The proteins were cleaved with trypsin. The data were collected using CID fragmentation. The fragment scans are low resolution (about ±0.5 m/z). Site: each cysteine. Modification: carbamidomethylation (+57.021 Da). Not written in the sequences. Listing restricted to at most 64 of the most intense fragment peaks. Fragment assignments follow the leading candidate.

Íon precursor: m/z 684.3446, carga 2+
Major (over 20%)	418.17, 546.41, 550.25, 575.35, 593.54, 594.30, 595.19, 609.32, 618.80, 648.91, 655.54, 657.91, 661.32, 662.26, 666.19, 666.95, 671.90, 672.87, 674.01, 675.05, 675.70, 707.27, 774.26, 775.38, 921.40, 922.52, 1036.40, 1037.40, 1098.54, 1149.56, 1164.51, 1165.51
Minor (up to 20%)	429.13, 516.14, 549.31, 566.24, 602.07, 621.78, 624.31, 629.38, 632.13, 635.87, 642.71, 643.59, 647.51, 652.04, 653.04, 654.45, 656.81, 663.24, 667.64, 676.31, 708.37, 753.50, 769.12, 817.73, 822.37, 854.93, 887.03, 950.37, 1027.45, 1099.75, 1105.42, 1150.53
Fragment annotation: y4 = 418.17, y6 +DQ = 661.32, y7 +L = 774.26, y8 +F = 921.40, y9 +D = 1036.40, y10 +L = 1149.56, y10++ = 575.35, y11++ +F = 648.91, b6 = 707.27, b7 +D = 822.37, b8 +Q = 950.37, b10 +DV = 1164.51, b4-H2O = 429.13, a5 = 566.24, p-H2O++ = 675.05, y6 M+1 = 662.26, b6 M+1 = 708.37, y7 M+1 = 775.38, y8 M+1 = 922.52, y9 M+1 = 1037.40, y10 M+1 = 1150.53, b10 M+1 = 1165.51
Call: AFLDFLDQDVGK
How sure: very strong, 99%
Mods: none; Theoretical neutral mass: 1366.6769 Da; Explained intensity: 49%; Backbone bonds with an ion: 9 of 11; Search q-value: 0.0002; Order taken from the database: D9-V10, G11-K12